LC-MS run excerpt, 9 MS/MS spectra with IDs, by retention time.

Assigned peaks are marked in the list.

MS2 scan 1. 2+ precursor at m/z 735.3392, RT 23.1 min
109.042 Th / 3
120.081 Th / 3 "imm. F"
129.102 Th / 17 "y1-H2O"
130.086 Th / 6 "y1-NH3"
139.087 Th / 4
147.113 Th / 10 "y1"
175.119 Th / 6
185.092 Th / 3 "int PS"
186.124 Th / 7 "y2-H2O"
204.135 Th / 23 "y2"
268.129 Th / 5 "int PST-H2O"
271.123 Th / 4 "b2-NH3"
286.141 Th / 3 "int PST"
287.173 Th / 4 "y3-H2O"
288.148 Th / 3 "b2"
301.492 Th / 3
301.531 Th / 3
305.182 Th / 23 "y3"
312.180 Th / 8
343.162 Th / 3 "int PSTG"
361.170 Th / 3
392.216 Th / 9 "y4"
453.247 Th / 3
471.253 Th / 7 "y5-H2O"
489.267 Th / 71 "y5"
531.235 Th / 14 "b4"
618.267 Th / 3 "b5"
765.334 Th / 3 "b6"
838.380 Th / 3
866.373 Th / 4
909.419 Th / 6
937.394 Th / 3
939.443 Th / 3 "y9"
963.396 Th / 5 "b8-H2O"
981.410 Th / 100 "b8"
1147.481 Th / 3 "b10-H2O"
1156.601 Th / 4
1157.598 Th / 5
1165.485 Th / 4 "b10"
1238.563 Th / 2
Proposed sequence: MRQDSFTDPSTGK [0.99]

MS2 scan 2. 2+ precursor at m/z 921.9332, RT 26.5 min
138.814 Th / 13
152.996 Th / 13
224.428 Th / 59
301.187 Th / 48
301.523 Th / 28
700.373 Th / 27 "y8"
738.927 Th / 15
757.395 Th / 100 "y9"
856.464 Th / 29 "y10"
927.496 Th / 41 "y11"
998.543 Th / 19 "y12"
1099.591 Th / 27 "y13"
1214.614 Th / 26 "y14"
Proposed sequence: GGDGGPTSDTAAVGPAGAAASR [0.90]

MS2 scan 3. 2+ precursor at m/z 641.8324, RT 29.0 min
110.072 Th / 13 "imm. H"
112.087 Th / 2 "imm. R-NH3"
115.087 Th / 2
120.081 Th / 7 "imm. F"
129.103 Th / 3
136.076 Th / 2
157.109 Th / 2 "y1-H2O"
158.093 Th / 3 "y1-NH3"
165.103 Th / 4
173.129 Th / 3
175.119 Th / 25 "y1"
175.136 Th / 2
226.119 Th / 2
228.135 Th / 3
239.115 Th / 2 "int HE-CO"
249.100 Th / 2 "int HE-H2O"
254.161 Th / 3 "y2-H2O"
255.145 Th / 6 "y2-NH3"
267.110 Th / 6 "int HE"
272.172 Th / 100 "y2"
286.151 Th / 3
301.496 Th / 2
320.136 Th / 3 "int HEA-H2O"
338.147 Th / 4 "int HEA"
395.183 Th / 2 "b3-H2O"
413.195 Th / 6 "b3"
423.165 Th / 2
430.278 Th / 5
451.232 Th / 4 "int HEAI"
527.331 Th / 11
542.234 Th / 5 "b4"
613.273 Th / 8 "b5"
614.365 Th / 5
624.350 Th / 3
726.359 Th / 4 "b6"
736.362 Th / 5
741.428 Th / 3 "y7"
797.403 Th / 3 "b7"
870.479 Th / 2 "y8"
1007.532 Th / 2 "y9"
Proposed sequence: FQHEAIAVDPR [0.99]

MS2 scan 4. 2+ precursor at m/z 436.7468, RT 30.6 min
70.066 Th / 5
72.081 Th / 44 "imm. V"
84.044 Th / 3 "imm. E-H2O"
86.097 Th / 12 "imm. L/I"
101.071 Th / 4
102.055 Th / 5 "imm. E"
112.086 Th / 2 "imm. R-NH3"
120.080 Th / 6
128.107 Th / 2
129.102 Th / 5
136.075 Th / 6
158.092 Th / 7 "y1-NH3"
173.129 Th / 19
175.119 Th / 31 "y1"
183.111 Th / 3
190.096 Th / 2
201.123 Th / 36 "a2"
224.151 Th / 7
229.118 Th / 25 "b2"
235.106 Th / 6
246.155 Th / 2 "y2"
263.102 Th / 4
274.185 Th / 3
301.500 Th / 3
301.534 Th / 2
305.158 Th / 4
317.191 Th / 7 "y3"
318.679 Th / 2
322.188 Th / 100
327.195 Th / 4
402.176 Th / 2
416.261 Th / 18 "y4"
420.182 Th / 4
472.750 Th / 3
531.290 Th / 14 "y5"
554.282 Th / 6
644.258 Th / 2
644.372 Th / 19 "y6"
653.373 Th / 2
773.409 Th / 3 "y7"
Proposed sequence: VELDVAAR [0.99]

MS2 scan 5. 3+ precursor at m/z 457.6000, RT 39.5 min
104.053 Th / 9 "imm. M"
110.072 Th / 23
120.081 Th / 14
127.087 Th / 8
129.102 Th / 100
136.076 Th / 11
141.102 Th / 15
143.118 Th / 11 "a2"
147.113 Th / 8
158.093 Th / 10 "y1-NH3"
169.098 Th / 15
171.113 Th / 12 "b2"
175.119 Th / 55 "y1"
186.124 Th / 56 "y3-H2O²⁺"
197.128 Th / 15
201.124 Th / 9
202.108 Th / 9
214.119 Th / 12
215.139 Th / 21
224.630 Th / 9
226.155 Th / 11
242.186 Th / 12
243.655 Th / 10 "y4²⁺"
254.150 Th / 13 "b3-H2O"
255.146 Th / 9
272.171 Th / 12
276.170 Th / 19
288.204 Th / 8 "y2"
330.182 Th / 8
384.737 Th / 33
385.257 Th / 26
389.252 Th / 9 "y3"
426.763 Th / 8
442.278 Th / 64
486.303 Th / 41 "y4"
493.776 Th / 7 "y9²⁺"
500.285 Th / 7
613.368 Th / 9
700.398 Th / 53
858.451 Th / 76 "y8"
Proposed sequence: LGTLKPGSMPTLR [0.99]

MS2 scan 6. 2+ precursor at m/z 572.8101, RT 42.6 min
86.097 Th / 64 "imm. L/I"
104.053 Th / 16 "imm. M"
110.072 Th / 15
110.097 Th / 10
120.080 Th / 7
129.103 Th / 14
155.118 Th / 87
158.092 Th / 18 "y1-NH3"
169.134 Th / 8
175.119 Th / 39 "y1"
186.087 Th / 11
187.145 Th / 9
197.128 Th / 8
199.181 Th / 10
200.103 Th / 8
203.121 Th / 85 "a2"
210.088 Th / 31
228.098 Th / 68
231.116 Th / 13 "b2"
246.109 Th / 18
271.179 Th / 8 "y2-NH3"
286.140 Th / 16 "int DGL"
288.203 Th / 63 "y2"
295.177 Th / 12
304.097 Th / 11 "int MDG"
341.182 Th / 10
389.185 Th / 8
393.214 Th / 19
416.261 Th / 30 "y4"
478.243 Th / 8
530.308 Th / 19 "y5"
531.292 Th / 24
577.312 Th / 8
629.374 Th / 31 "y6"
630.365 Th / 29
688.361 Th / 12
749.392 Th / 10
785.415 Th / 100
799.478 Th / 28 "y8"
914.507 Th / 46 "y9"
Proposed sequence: VMDGLVNGALR [0.99]

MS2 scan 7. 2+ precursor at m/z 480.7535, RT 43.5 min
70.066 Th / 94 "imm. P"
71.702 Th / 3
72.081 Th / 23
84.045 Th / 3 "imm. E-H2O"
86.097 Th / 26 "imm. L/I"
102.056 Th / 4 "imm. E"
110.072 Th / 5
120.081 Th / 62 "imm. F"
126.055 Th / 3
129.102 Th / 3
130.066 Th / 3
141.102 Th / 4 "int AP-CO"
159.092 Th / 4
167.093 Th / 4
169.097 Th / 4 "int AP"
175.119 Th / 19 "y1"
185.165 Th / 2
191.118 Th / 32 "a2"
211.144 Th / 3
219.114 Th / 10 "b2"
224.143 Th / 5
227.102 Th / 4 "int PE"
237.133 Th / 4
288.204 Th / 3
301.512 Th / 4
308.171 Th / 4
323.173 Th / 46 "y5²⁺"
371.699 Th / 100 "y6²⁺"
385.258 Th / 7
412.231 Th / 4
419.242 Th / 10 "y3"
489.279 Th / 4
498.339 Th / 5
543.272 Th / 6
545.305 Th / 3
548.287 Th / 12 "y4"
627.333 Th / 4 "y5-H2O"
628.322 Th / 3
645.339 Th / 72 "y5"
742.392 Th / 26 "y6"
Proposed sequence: FAPPELMR [0.99]

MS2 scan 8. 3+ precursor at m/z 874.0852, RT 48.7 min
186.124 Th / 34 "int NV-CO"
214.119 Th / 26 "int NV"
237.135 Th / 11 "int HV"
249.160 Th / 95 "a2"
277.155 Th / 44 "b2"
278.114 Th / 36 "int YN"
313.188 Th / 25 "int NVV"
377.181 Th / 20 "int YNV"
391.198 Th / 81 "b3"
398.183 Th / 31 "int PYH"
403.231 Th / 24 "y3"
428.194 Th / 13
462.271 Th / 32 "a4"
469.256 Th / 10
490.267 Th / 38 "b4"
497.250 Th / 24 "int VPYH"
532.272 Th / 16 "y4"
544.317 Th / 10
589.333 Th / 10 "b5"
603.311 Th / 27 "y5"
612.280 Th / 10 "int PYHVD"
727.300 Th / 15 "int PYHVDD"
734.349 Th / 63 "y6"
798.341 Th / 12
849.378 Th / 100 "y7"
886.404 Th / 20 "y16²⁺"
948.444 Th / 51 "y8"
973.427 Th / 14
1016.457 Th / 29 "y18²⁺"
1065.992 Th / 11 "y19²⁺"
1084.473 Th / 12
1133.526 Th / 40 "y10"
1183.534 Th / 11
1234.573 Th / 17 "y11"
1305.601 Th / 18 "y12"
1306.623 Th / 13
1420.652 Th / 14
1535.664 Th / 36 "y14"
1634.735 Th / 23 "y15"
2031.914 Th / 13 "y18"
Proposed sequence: LYNVVPYHVDDATGQVDMAEVER [0.99]

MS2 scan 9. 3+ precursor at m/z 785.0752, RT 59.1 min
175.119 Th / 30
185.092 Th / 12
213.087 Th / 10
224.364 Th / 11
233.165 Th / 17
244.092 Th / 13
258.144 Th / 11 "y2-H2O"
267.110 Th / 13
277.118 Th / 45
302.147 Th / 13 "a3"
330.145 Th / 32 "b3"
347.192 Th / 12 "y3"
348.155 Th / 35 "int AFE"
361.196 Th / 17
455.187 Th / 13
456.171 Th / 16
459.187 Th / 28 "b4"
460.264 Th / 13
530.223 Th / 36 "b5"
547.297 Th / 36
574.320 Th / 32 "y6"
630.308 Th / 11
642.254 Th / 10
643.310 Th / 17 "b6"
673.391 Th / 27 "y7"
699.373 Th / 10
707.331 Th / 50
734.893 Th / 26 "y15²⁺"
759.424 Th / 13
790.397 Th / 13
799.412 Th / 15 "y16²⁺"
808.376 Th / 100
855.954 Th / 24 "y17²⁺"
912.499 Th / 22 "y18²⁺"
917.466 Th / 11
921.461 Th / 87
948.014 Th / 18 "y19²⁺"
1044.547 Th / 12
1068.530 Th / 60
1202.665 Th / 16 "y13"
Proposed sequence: [Gln->pyro-Glu]-QAFEALLEHESGGSKLVGGLAEK [0.90]
Apparently also in the isolation window: QTNEWKDGESLFLTC[Carbamidomethyl]SVWR (3+, m/z 786.04): 175.119 [y1] | 361.196 [y2] | 460.264 [y3] | 547.297 [y4] | 707.331 [y5] | 808.376 [y6] | 921.461 [y7] | 1068.530 [y8]

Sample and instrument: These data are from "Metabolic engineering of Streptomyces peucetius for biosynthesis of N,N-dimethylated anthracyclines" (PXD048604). The sample under study is from Streptomyces peucetius subsp. caesius. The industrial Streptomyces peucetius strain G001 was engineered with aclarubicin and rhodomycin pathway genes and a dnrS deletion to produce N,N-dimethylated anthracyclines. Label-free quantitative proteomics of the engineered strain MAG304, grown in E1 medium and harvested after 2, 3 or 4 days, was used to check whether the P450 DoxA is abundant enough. Digestion protease: trypsin. The fragmentation method was HCD, and the measurements were made on Q Exactive HF.